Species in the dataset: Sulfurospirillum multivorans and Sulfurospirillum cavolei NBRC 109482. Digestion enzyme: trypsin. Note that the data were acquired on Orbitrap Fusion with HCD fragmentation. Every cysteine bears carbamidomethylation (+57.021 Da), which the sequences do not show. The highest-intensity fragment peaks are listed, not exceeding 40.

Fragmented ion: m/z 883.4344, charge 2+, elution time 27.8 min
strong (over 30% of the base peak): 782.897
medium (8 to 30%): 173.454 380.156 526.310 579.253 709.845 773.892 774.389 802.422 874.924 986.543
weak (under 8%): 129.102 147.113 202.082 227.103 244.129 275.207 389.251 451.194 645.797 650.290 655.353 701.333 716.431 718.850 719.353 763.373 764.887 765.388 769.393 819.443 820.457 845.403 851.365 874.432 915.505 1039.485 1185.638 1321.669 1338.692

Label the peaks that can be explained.
y1 = 147.113, y2 = 275.207, y3 = 389.251, y4 = 526.310, y5 = 655.353, y6 = 802.422, y7 = 915.505, y8 = 986.543, y10 = 1185.638, y11 = 1338.692, y13^2 = 782.897, b2 = 202.082, b8 = 851.365, y1-H2O = 129.102, y11-NH3 = 1321.669, y13-H2O^2 = 773.892, y13-NH3^2 = 774.389, precursor-H2O^2 = 874.432, precursor-NH3^2 = 874.924, int(PE) = 227.103, int(PEH[Oxidation]) = 380.156, int(PEH[Oxidation]A) = 451.194, int(PEH[Oxidation]AQ) = 579.253, int(PEH[Oxidation]AQA) = 650.290

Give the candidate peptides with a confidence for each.
SNPEH[Oxidation]AQALFEHNKK 90%

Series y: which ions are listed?
y1, y2, y3, y4, y5, y6, y7, y8, y10, y11 and y13.

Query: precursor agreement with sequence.
The calculated m/z is 883.4344, so the error is -0.1 ppm.

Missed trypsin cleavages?
Missed cleavages: 1; C-terminal to K14.

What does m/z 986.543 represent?
m/z 986.543 is assigned as y8, that is, the last 8 residues (ALFEHNKK), charge 1+.